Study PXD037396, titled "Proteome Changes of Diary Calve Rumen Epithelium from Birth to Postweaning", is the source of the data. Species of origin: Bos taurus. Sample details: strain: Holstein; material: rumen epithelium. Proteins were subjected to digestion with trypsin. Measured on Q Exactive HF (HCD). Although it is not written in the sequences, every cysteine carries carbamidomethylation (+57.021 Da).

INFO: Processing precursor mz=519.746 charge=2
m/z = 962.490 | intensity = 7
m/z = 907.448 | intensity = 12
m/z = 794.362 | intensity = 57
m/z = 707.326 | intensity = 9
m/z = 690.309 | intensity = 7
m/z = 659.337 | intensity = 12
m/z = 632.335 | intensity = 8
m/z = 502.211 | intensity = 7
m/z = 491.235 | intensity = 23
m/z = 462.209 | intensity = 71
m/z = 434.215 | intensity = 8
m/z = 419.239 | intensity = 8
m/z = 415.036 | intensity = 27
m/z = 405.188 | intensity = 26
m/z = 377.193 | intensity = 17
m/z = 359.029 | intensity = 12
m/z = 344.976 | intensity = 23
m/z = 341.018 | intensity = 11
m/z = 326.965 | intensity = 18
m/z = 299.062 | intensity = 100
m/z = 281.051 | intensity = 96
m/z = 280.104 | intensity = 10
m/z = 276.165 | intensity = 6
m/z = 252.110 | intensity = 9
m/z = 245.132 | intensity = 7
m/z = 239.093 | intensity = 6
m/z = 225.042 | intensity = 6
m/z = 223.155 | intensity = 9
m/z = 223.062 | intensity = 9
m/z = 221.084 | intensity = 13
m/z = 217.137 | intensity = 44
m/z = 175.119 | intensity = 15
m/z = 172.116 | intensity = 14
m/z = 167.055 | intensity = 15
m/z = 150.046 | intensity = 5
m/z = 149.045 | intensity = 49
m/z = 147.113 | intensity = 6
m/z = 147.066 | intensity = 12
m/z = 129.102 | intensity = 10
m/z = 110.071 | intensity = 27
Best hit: MLSSNTETR
Confidence: high, 99%
Lower-ranked matches: -
Mods: none
Share of listed intensity explained: 19%
Bonds covered: 5 of 8
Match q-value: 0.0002
Precursor neutral mass: 1037.477 Da
Peak labels:
794.36  y7
217.14  a2
175.12  y1
907.45  y8
707.33  y6
245.13  b2
690.31  y6-NH3
276.17  y2